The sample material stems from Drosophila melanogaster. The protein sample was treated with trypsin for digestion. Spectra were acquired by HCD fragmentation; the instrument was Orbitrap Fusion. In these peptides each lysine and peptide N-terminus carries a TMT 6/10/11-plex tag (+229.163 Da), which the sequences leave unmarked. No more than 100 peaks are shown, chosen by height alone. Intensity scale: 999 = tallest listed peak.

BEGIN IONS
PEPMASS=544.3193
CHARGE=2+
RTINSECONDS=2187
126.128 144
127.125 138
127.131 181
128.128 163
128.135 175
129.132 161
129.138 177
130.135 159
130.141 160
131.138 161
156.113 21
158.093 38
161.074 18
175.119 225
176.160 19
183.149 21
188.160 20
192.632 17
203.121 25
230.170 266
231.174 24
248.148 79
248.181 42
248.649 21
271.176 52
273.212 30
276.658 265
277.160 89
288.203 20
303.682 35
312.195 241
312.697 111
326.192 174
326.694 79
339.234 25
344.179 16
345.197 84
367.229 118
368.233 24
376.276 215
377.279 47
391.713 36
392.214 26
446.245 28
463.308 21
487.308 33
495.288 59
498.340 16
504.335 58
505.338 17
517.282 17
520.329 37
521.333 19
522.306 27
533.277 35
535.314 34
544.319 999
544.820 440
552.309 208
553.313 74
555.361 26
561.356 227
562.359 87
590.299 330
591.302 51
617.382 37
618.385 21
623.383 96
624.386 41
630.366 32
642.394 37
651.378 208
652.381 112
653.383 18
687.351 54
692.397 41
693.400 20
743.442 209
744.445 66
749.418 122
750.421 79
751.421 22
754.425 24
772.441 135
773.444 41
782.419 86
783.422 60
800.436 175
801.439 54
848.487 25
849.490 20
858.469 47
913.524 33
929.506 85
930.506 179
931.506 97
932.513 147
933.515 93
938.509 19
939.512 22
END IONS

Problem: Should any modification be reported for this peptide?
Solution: Negative.

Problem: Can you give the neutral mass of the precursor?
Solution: First m/z − 1.00728, then × 2: 1086.624 Da.

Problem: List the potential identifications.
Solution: DTSGPILR
Reliability: 99%
Could also be: none found

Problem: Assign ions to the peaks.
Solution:
ion	m/z
prec^2	544.319
prec^2+i	544.820
b_4	590.299
cleaved tag	230.170
y_1	175.119
y_7	743.442
tag reporter	127.131
tag reporter	129.138
tag reporter	128.135
b_6	800.436
tag reporter	128.128
tag reporter	129.132
tag reporter	131.138
tag reporter	130.141
tag reporter	130.135
tag reporter	126.128
tag reporter	127.125
a_6	772.441
b_6-H2O	782.419
b_1	345.197
y_7+i	744.445
b_6-H2O+i	783.422
b_6+i	801.439
b_5	687.351
y_2-NH3	271.176
b_4+i	591.302
a_6+i	773.444
y_1-NH3	158.093
y_6	642.394
b_3	533.277
prec-H2O^2	535.314
b_7	913.524
b_2	446.245
y_5	555.361
cleaved tag+i	231.174
y_2	288.203
y_4	498.340

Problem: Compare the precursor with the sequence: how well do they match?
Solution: We calculate m/z 544.3191, so the error is +0.4 ppm.

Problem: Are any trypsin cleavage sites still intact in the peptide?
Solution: Missed sites: 0.

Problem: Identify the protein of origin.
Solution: Molybdenum cofactor synthesis protein cinnamon (cin, P39205), residues 22 to 29.

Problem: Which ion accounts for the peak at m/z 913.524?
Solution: That's b_7 at m/z 913.524, in other words the first 7 residues (DTSGPIL), charge 1+.